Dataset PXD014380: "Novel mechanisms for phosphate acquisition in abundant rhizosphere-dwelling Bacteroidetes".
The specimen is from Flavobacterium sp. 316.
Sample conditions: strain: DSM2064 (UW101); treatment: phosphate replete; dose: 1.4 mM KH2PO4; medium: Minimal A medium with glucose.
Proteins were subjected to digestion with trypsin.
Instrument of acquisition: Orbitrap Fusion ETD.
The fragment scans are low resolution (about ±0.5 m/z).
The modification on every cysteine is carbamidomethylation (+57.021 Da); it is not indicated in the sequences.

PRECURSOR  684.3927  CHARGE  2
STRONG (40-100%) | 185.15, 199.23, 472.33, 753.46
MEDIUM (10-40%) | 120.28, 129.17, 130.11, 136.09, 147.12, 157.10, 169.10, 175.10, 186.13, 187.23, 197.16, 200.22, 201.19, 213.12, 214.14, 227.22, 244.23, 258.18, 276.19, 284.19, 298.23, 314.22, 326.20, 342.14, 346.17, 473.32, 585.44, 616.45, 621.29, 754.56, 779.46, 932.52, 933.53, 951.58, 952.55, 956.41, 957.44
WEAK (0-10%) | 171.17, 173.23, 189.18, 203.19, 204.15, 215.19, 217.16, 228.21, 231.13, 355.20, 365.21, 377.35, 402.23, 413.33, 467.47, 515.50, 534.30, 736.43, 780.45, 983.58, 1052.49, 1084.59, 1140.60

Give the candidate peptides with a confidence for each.
  LAVTTEPALPVEK: 99%

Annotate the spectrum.
y1-H2O: 129.17
y1: 147.12
a2: 157.10
b2: 185.15
y2-H2O: 258.18
y2: 276.19
b3: 284.19
y7^2: 377.35
y4: 472.33
y4 iso1: 473.32
y5: 585.44
y7-NH3: 736.43
y7: 753.46
y7 iso1: 754.56
y9: 983.58
y10: 1084.59

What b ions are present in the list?
b2 and b3.